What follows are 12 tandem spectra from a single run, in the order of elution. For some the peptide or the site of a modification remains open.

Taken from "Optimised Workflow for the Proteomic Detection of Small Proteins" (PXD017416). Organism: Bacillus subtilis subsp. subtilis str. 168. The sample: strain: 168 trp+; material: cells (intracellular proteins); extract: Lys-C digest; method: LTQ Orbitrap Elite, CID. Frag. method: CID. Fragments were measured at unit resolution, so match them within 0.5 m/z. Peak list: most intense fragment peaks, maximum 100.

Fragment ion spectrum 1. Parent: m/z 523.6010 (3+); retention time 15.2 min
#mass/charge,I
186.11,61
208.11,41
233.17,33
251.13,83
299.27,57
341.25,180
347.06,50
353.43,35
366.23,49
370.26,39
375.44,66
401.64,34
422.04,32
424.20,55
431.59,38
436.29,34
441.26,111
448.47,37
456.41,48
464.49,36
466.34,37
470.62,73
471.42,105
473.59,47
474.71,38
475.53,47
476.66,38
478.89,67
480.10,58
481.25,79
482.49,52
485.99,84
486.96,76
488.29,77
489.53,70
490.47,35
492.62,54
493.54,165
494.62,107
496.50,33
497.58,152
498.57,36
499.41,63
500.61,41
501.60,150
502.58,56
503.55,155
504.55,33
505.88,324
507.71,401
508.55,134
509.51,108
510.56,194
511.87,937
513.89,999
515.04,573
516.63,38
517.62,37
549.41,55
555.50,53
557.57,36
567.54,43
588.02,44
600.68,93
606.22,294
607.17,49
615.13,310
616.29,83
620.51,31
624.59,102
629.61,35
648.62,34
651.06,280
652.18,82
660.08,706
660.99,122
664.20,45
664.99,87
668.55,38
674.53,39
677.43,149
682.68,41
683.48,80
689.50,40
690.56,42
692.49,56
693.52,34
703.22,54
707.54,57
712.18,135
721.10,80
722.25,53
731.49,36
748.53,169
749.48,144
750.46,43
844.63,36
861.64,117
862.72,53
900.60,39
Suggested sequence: [Delta:H(2)C(2)]-SHANIGTIGHVDHGK
How sure: 0.85
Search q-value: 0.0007
Source protein: Elongation factor Tu (tuf, P33166)
Neutral mass: 1567.781 Da
Residues whose order the peaks leave open: S1-H2, G6-T7, I8-G9, V11-D12, H13-G14
Labelled peaks: y3 (341.25); y6 (692.49); y12++ (624.59); y13++ (660.08); b2 (251.13); b4 (436.29); b5 (549.41); b7 (707.54); b10++ (507.71); b12++ (615.13); b14++ (712.18); y13-H2O++ (651.06)

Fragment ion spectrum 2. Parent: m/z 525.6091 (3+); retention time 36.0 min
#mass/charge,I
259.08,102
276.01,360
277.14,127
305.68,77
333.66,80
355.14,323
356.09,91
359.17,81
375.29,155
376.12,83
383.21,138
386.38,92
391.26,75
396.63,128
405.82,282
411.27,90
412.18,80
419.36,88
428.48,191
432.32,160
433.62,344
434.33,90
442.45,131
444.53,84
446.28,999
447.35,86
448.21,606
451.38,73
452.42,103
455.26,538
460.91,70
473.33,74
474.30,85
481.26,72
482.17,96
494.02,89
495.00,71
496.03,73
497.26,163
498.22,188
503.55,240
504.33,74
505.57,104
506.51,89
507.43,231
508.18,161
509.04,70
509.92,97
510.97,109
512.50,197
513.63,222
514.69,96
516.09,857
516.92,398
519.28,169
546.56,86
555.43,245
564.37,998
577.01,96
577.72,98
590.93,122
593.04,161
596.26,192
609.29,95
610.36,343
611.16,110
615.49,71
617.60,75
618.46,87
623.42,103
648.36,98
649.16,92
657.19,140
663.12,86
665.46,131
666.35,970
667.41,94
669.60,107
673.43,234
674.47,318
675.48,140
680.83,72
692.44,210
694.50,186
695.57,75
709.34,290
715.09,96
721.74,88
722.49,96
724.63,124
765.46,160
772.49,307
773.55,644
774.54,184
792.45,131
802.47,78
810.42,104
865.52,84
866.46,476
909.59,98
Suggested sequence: RPDQLVTVFAGQ[Deamidated]DK
How sure: 0.98
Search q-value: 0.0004
Source protein: Bacilliredoxin BrxB (brxB, P54534)
Neutral mass: 1573.805 Da
Residues whose order the peaks leave open: R1-Q4, Q12-D13
Labelled peaks: y3 (391.26); y4 (448.21); y5 (519.28); y6 (666.35); y7 (765.46); y7++ (383.21); y8 (866.46); y8++ (433.62); b4 (497.26); b5 (610.36); b5++ (305.68); b6 (709.34); b6++ (355.14); b7 (810.42); b7++ (405.82); b8 (909.59); b8++ (455.26); b10++ (564.37); b11++ (593.04); b13++ (715.09); b6-NH3 (692.44); b8-H2O++ (446.28); y6-H2O or b12-H2O++ (648.36); y6 isotope (667.41)

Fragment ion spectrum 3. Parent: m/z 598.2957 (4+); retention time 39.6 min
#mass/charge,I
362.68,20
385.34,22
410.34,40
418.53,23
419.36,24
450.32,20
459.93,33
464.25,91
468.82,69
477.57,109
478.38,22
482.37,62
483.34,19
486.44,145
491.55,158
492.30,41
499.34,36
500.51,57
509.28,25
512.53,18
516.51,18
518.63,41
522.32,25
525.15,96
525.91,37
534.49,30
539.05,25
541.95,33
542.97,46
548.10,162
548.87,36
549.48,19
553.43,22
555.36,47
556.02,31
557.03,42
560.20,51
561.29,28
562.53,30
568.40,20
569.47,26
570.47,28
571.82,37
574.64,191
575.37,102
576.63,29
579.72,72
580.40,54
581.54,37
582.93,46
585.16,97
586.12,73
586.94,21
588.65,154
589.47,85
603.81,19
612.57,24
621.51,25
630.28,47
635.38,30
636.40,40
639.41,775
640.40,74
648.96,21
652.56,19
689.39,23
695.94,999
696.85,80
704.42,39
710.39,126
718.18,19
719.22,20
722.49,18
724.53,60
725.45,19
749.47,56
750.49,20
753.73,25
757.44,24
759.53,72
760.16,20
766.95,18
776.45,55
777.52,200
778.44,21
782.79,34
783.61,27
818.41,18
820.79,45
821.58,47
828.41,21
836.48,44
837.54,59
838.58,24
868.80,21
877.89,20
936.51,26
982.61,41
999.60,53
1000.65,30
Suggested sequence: LFRFANSYLEVMN[Deamidated]ERENQK selected as M+1
How sure: 0.65
Next best: LFRFANSYLEVMNEREN[Deamidated]QK selected as M+1, 0.25
Source protein: Uncharacterized protein YjlC (yjlC, O34633)
Neutral mass: 2389.154 Da (M+1 peak)
Labelled peaks, taking the likeliest candidate: y8++ (525.15); y9++ (574.64); y10++ (639.41); y11++ (695.94); y11+++ (464.25); y12++ (777.52); y17+++ (710.39); b5 (635.38); b6 (749.47); b7 (836.48); b8 (999.60); b6 isotope (750.49); b8 isotope (1000.65)

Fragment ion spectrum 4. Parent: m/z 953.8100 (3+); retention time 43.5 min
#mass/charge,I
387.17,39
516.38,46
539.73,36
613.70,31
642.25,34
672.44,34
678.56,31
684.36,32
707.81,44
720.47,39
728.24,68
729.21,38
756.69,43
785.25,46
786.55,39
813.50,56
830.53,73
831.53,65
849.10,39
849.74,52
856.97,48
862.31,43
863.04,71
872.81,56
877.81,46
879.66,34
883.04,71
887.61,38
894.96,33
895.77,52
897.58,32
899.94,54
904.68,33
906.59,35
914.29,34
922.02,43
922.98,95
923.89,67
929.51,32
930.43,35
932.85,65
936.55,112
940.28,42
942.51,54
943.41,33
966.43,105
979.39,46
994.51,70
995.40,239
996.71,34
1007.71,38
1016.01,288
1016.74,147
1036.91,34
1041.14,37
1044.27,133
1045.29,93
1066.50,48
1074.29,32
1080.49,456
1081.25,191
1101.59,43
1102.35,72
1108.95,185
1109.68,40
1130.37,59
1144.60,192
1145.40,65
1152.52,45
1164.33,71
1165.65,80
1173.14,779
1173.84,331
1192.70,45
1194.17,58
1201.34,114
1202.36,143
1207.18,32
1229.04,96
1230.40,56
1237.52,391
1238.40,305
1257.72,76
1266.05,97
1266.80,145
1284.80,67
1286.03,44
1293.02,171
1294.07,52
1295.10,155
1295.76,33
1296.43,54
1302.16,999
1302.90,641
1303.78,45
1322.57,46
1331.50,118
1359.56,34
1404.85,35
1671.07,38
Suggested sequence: unknown
Neutral mass: 2858.408 Da

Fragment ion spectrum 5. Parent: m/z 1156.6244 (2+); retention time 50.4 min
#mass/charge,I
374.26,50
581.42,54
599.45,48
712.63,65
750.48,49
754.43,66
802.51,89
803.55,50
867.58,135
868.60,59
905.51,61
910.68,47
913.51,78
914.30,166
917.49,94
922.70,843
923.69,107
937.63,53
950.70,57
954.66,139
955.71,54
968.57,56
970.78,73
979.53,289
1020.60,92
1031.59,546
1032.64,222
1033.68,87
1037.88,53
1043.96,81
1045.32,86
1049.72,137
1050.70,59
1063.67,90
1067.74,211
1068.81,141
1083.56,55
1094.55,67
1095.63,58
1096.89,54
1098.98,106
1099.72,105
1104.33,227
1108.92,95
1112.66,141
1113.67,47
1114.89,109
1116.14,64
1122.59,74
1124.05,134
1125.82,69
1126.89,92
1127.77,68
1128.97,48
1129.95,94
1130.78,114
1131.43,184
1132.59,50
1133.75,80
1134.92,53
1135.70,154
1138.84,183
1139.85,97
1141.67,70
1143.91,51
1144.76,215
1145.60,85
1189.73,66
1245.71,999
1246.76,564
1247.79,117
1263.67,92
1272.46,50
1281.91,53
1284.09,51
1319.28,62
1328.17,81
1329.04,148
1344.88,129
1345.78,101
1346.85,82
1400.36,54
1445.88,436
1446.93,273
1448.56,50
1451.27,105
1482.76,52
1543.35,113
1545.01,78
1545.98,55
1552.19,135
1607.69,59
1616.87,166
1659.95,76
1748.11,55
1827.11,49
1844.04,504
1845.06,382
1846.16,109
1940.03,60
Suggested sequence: none found
Neutral mass: 2311.234 Da

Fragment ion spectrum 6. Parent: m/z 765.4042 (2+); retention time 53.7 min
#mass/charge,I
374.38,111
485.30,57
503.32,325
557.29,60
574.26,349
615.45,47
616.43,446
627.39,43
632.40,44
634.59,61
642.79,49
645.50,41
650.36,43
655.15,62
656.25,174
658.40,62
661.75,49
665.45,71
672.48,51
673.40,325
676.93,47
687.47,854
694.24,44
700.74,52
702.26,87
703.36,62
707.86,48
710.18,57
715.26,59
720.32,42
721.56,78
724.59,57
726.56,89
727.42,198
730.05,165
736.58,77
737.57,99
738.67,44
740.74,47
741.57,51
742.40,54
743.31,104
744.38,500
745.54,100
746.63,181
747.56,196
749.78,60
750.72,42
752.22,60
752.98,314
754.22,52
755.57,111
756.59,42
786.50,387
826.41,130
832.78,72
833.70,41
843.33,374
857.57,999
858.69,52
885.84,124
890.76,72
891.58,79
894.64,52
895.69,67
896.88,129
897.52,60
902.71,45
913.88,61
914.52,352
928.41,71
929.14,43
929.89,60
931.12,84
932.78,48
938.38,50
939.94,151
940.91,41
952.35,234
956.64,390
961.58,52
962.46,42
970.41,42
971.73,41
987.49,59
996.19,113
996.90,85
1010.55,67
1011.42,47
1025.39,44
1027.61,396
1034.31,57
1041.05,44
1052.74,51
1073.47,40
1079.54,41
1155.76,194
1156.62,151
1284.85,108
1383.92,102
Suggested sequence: GM[Carbamidomethyl]EQAVAVAIENLK
How sure: 0.45
Next best: [Carbamidomethyl]-GMEQAVAVAIENLK, 0.15; GME[Carbamidomethyl]QAVAVAIENLK, 0.10
The fragments leave the site open.
Neutral mass: 1528.794 Da
Labelled peaks, taking the likeliest candidate: y3 (374.38); y4 (503.32); y5 (616.43); y6 (687.47); y7 (786.50); y8 (857.57); y9 (956.64); y11 (1155.76); y12 (1284.85); b5 (574.26); b6 (673.40); b7 (744.38); b8 (843.33); b9 (914.52); b5-NH3 (557.29); b6-NH3 (656.25); b7-NH3 (727.42); b8-NH3 (826.41); b9-NH3 (897.52); y10 or b10 (1027.61); b7 isotope (745.54); y8 isotope (858.69)

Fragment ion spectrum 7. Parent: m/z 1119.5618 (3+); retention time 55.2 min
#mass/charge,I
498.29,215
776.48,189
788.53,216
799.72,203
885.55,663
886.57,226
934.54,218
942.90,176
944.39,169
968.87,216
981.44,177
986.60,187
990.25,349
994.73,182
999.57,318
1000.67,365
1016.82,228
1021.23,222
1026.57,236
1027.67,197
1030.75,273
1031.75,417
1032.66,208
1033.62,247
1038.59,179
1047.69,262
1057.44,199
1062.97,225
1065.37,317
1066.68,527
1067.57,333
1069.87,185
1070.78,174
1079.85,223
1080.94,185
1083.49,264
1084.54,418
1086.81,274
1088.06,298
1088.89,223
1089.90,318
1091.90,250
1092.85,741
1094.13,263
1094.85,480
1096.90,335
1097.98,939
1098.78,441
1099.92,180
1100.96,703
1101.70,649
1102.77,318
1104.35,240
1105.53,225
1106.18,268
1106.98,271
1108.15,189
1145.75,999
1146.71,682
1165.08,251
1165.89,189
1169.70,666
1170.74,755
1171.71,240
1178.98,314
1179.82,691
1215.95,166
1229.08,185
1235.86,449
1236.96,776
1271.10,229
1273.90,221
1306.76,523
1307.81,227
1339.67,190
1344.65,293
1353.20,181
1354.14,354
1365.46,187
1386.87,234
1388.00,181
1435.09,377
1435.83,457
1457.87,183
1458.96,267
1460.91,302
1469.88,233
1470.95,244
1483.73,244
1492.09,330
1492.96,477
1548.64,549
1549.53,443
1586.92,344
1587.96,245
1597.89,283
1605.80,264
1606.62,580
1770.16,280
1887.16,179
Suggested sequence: YNQLLRIEDQLAETAQYHGINSFYNLNK selected as M+1
How sure: 0.85
Source protein: Enolase (eno, P37869)
Neutral mass: 3355.664 Da (M+1 peak)
Residues whose order the peaks leave open: Y1-R6, I7-E8, T14-A15, G19-I20, S22-F23, N27-K28
Labelled peaks: y7 (885.55); y8 (999.57); y10 (1169.70); y11 (1306.76); y12 (1469.88); y13 (1597.89); y13++ (799.72); y19++ (1106.18); b6 (788.53); b8 (1030.75); b9 (1145.75); b10 (1273.90); b11 (1386.87); b12 (1457.87); b13 (1586.92); b16 (1887.16); b16++ (944.39); b18++ (1094.13); b20++ (1178.98); b23++ (1353.20); b24++ (1435.09); b25++ (1492.09); b26++ (1548.64); b17-H2O++ (1016.82); y7 isotope (886.57); b9 isotope (1146.71); y11 isotope (1307.81); b11 isotope (1388.00); y12 isotope (1470.95); b13 isotope (1587.96)

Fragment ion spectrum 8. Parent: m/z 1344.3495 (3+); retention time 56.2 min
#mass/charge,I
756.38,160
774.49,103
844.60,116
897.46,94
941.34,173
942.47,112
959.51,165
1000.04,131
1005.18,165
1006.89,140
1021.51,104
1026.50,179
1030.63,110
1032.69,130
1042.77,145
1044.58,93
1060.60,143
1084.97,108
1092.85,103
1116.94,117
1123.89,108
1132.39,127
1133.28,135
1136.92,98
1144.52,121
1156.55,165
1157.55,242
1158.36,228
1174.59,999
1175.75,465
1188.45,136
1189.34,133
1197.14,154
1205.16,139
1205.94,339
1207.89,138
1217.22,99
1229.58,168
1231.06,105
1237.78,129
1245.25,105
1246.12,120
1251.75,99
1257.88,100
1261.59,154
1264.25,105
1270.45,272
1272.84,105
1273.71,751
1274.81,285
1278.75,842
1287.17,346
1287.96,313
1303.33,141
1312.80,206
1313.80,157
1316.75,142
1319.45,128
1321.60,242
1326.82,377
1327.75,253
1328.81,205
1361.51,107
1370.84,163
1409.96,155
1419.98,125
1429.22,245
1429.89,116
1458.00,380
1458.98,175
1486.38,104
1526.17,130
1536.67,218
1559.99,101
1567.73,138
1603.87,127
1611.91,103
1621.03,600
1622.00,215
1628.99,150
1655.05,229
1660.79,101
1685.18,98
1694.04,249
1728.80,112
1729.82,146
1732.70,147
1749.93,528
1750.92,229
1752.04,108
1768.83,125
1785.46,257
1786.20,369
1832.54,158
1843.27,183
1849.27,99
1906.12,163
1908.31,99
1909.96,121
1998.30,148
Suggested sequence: VIGVGGGGNN[Deamidated]AVNRM[Oxidation]IENEVQGVEYIAVNTDAQALNLSK
How sure: 0.40
Next best: VIGVGGGGNNAVNRM[Oxidation]IENEVQGVEYIAVNTDAQALNLSK selected as M+1, 0.15; VIGVGGGGN[Deamidated]NAVNRM[Oxidation]IENEVQGVEYIAVNTDAQALNLSK, 0.15; VIGVGGGGNNAVNRM[Oxidation]IENEVQ[Deamidated]GVEYIAVNTDAQALNLSK, 0.10
Neutral mass: 4030.027 Da
Labelled peaks, taking the likeliest candidate: y8 (844.60); y9 (959.51); y10 (1060.60); y11 (1174.59); y12 (1273.71); y14 (1458.00); y15 (1621.03); y16 (1749.93); y18 (1906.12); y28++ (1567.73); y30++ (1660.79); y37++ (1909.96); b11 (897.46); b24++ (1205.94); b28++ (1429.22); b29++ (1486.38); b33++ (1694.04); b34++ (1729.82); b35++ (1786.20); b25-H2O++ (1278.75); b27-H2O++ (1370.84); y11 isotope (1175.75); y12 isotope (1274.81); y14 isotope (1458.98); y15 isotope (1622.00); y16 isotope (1750.92)

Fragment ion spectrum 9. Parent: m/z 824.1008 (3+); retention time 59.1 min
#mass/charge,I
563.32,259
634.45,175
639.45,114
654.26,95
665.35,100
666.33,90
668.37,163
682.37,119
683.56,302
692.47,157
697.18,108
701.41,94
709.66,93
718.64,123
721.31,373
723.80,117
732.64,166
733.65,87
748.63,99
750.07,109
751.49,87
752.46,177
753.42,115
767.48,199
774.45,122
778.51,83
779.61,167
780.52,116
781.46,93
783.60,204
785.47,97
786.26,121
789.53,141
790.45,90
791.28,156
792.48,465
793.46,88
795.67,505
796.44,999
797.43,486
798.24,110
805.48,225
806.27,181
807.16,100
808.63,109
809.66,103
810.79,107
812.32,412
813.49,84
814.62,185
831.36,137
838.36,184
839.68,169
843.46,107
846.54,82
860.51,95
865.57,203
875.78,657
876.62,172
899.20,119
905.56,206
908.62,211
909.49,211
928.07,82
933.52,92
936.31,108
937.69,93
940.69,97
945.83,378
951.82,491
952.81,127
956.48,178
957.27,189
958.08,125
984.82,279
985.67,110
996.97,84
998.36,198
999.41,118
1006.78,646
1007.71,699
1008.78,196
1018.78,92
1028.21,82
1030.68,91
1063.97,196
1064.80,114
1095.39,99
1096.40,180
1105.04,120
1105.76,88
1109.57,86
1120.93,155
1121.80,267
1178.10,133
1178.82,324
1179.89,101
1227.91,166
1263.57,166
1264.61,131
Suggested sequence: [Delta:H(2)C(2)]-HIYAQIIDDVNGVTLASASTLDK
How sure: 0.75
Neutral mass: 2469.281 Da
Labelled peaks: y5 (563.32); y6 (634.45); y7 (721.31); y8 (792.48); y9 (905.56); y10 (1006.78); b6 (752.46); b7 (865.57); b12++ (683.56); b14++ (783.60); b16++ (875.78); y8-H2O or b14-H2O++ (774.45); y8 isotope (793.46)

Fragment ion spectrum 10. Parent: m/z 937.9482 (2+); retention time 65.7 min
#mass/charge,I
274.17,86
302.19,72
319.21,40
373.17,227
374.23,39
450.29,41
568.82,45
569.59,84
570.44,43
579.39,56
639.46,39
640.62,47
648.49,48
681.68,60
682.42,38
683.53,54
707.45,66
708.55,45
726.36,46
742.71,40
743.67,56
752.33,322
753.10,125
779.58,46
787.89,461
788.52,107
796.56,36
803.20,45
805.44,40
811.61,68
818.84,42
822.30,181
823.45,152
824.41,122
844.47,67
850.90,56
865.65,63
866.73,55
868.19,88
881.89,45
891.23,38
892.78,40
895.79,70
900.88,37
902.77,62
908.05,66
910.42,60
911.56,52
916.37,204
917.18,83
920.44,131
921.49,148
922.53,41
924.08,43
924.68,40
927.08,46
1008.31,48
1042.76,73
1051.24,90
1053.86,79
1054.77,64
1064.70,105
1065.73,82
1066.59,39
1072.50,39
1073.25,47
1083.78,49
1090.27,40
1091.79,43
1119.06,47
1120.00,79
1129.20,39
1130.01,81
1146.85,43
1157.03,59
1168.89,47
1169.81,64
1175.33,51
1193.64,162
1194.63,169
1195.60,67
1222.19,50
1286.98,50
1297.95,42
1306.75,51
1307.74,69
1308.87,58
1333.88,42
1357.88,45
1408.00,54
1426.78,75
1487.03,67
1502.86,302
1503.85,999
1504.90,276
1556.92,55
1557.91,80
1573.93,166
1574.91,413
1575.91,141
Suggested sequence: [Carbamidomethyl]-MIAPVLEELDQEMGDK
How sure: 0.60
Next best: M[Carbamidomethyl]IAPVLEELDQEMGDK, 0.15
The fragments leave the site open.
Neutral mass: 1873.882 Da
Labelled peaks, taking the likeliest candidate: y3 (319.21); y4 (450.29); y5 (579.39); y6 (707.45); y7 (822.30); y9 (1064.70); y10 (1193.64); y11 (1306.75); y13 (1502.86); y13++ (752.33); y14 (1573.93); b3 (373.17); b5 (569.59); b6 (682.42); b7 (811.61); b9 (1053.86); b10 (1168.89); y7-NH3 (805.44); a2 (274.17); b3 isotope (374.23); b9 isotope (1054.77); y9 isotope (1065.73)

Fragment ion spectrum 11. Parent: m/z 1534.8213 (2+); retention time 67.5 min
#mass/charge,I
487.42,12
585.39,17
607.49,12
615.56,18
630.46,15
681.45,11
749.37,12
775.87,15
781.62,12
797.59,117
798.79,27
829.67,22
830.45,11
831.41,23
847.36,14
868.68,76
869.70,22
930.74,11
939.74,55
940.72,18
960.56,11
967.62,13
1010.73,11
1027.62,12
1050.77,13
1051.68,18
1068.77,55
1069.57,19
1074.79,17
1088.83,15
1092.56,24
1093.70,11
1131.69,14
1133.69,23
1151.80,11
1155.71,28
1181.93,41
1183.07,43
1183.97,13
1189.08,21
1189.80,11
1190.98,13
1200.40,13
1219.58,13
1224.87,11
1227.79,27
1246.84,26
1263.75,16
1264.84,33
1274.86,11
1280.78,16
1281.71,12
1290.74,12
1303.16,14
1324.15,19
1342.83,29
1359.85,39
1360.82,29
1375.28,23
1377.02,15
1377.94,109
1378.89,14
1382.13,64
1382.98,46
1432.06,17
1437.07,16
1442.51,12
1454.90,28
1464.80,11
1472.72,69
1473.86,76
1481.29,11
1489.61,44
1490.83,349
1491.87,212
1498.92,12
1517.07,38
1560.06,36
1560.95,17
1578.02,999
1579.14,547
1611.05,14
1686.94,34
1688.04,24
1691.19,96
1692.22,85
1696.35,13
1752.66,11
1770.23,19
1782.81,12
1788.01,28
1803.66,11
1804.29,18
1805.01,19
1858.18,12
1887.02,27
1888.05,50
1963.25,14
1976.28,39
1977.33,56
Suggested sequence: IGMTQVFAEN[Deamidated]GDLIPVTVIEAAPNVVLQK selected as M+1
How sure: 0.90
Source protein: Large ribosomal subunit protein uL3 (rplC, P42920)
Neutral mass: 3067.628 Da (M+1 peak)
Residues whose order the peaks leave open: I1-N10, G11-D12, P15-V16, P23-K29
Labelled peaks: y7 (797.59); y8 (868.68); y9 (939.74); y10 (1068.77); y11 (1181.93); y13 (1382.13); y15 (1578.02); y16 (1691.19); y19 (1976.28); b10 (1092.56); b12 (1264.84); b13 (1377.94); b14 (1490.83); b16 (1686.94); b17 (1788.01); b18 (1887.02); y15-H2O (1560.06); b8-NH3 (831.41); b12-H2O (1246.84); b13-H2O (1359.85); b14-H2O (1472.72); b14-NH3 (1473.86); y7 isotope (798.79); y8 isotope (869.70); y9 isotope (940.72); y10 isotope (1069.57); b10 isotope (1093.70); b13 isotope (1378.89); y13 isotope (1382.98); b14 isotope (1491.87); y15-H2O isotope (1560.95); y15 isotope (1579.14); b16 isotope (1688.04); y16 isotope (1692.22); y19 isotope (1977.33)

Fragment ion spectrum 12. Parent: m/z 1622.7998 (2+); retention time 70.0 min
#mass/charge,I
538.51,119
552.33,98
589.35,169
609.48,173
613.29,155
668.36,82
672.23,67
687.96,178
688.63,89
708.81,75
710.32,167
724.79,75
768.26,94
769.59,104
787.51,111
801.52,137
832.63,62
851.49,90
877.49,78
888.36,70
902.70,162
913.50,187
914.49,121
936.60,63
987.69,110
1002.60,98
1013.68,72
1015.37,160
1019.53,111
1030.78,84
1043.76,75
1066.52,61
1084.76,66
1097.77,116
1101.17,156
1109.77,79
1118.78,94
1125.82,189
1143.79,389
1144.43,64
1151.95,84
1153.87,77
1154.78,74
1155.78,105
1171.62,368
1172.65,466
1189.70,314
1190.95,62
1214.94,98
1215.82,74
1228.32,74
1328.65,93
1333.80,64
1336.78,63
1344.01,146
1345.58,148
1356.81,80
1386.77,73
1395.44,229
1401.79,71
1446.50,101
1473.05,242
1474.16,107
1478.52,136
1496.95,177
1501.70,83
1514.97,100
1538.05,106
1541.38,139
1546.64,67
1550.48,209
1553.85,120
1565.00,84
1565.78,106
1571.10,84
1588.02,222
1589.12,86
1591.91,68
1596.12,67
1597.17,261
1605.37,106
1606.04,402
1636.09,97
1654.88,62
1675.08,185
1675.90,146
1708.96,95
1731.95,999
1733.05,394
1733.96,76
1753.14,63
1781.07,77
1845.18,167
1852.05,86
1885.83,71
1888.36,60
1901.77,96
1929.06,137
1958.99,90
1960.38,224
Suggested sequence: GLNTAVGDEGGFAPNLGSN[Deamidated]EEALQTIVEAIEK
How sure: 0.95
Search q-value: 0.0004
Source protein: Enolase (eno, P37869)
Neutral mass: 3243.585 Da
Residues whose order the peaks leave open: G1-L2, N3-V6, D8-F12, E28-K32
Labelled peaks: y5 (589.35); y6 (688.63); y7 (801.52); y8 (902.70); y9 (1030.78); y10 (1143.79); y11 (1214.94); y12 (1344.01); y13 (1473.05); y14 (1588.02); y15 (1675.08); y16 (1731.95); y17 (1845.18); y18 (1958.99); y26++ (1345.58); y30++ (1538.05); b7 (613.29); b12 (1118.78); b13 (1189.70); y9-NH3 (1013.68); y10-H2O (1125.82); b6-H2O (538.51); b13-H2O (1171.62); b13-NH3 (1172.65); b16-NH3 (1496.95); b17-NH3 (1553.85); y11 isotope (1215.82); y13 isotope (1474.16); y14 isotope (1589.12); y15 isotope (1675.90); y16 isotope (1733.05)